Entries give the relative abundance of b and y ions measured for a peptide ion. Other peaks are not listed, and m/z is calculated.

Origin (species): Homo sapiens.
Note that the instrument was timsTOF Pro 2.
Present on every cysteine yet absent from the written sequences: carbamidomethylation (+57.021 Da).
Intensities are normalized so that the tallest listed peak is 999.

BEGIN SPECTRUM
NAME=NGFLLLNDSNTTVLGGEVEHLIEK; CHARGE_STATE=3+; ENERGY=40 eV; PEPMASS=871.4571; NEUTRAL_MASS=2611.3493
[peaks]
(319.140,844)[b(3)] (389.239,587)[y(3)]
(432.224,731)[b(4)] (545.308,917)[b(5)]
(639.382,196)[y(5)] (658.392,566)[b(6)]
(712.393,999)[y(13) 2+] (772.435,793)[b(7)]
(920.968,505)[y(17) 2+] (977.989,659)[y(18) 2+]
(1034.531,752)[y(19) 2+] (1053.557,237)[y(9)]
(1091.073,412)[y(20) 2+] (1110.579,505)[y(10)]
(1112.566,227)[b(21) 2+] (1147.616,762)[y(21) 2+]
(1189.585,340)[b(11)] (1223.663,566)[y(11)]
(1322.731,618)[y(12)]
END SPECTRUM

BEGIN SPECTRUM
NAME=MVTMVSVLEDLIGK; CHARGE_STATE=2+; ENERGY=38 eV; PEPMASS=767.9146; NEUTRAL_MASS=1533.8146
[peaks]
(204.134,811)[y(2)] (231.116,999)[b(2)]
(317.218,622)[y(3)] (332.164,528)[b(3)]
(430.302,556)[y(4)] (463.204,481)[b(4)]
(545.329,330)[y(5)] (562.273,641)[b(5)]
(649.305,613)[b(6)] (674.372,613)[y(6)]
(748.373,754)[b(7)] (787.456,226)[y(7)]
(886.524,556)[y(8)] (973.556,659)[y(9)]
(1072.625,500)[y(10)] (1203.665,500)[y(11)]
(1304.713,245)[y(12)] (1403.781,226)[y(13)]
END SPECTRUM

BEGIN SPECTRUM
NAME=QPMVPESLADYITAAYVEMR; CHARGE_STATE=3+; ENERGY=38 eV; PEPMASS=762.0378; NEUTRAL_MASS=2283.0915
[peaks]
(306.159,352)[y(2)] (357.159,151)[b(3)]
(435.202,338)[y(3)] (456.228,374)[b(4)]
(534.270,251)[y(4)] (553.280,460)[b(5)]
(682.323,295)[b(6)] (697.334,683)[y(5)]
(768.371,812)[y(6)] (769.355,338)[b(7)]
(839.408,388)[y(7)] (882.439,288)[b(8)]
(914.943,309)[y(16) 2+] (940.456,683)[y(8)]
(953.476,467)[b(9)] (1053.540,762)[y(9)]
(1068.503,999)[b(10)] (1216.603,180)[y(10)]
(1231.566,295)[b(11)] (1331.630,180)[y(11)]
END SPECTRUM

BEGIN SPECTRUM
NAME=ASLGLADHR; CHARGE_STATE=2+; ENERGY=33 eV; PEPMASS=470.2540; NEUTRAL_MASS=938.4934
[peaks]
(312.178,999)[y(2)] (427.205,230)[y(3)]
(498.242,256)[y(4)] (611.326,131)[y(5)]
(668.347,624)[y(6)] (765.389,447)[b(8)]
(781.432,460)[y(7)]
END SPECTRUM

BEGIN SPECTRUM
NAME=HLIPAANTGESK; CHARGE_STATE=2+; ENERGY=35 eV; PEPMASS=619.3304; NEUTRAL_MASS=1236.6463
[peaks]
(234.145,68)[y(2)] (251.150,316)[b(2)]
(363.187,34)[y(3)] (364.234,305)[b(3)]
(420.209,83)[y(4)] (461.287,42)[b(4)]
(521.257,174)[y(5)] (532.324,188)[b(5)]
(603.361,91)[b(6)] (635.299,63)[y(6)]
(706.337,305)[y(7)] (717.404,69)[b(7)]
(777.374,99)[y(8)] (818.452,61)[b(8)]
(874.427,999)[y(9)] (875.473,70)[b(9)]
(987.511,277)[y(10)] (1004.516,42)[b(10)]
(1091.548,35)[b(11)] (1100.595,117)[y(11)]
END SPECTRUM

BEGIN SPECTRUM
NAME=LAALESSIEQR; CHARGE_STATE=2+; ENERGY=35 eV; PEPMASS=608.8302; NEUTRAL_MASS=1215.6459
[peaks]
(432.220,862)[y(3)] (545.304,862)[y(4)]
(632.336,95)[y(5)] (719.368,999)[y(6)]
(785.440,410)[b(8)] (848.411,494)[y(7)]
(961.495,116)[y(8)] (1032.532,768)[y(9)]
END SPECTRUM

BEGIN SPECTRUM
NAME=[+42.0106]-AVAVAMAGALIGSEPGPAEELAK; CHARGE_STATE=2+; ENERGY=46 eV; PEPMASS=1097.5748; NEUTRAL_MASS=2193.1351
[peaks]
(218.150,400)[y(2)] (284.160,303)[b(3)]
(331.234,763)[y(3)] (383.229,303)[b(4)]
(454.266,207)[b(5)] (460.277,320)[y(4)]
(585.307,611)[b(6)] (589.319,55)[y(5)]
(656.344,560)[b(7)] (660.356,413)[y(6)]
(713.365,535)[b(8)] (757.409,55)[y(7)]
(784.402,999)[b(9)] (814.430,164)[y(8)]
(897.486,468)[b(10)] (911.483,578)[y(9)]
(1010.570,114)[b(11)] (1040.526,80)[y(10)]
(1067.592,337)[b(12)] (1127.558,219)[y(11)]
(1154.624,211)[b(13)] (1184.579,266)[y(12)]
(1297.663,299)[y(13)] (1410.747,207)[y(14)]
(1538.806,177)[y(16)]
END SPECTRUM

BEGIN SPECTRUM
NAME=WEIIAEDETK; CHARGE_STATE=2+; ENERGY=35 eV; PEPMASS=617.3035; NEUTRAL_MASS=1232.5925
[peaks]
(492.230,492)[y(4)] (621.273,999)[y(5)]
(692.310,641)[y(6)] (805.394,805)[y(7)]
(857.404,611)[b(7)] (918.478,760)[y(8)]
END SPECTRUM

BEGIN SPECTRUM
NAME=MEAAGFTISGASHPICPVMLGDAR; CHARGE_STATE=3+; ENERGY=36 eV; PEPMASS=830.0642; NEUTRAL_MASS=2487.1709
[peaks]
(246.156,612)[y(2)] (261.090,836)[b(2)]
(332.127,816)[b(3)] (403.165,622)[b(4)]
(418.204,948)[y(4)] (460.186,928)[b(5)]
(607.254,918)[b(6)] (614.812,999)[y(11) 2+]
(662.329,591)[y(6)] (708.302,662)[b(7)]
(726.858,652)[y(13) 2+] (790.887,764)[y(15) 2+]
(821.386,744)[b(8)] (834.403,601)[y(16) 2+]
(858.450,194)[y(8)] (890.945,795)[y(17) 2+]
(941.469,479)[y(18) 2+] (1015.003,560)[y(19) 2+]
(1043.514,907)[y(20) 2+] (1079.033,683)[y(21) 2+]
(1114.551,581)[y(22) 2+] (1122.018,714)[b(22) 2+]
(1123.509,194)[b(12)] (1228.618,285)[y(11)]
END SPECTRUM

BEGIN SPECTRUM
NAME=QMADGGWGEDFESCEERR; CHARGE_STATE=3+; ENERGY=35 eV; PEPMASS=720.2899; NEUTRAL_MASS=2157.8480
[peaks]
(331.220,536)[y(2)] (418.688,679)[y(6) 2+]
(556.743,947)[y(8) 2+] (614.257,855)[y(9) 2+]
(707.289,917)[y(11) 2+] (800.328,721)[y(12) 2+]
(828.839,906)[y(13) 2+] (857.350,741)[y(14) 2+]
(914.863,515)[y(15) 2+] (950.382,474)[y(16) 2+]
(1015.902,999)[y(17) 2+]
END SPECTRUM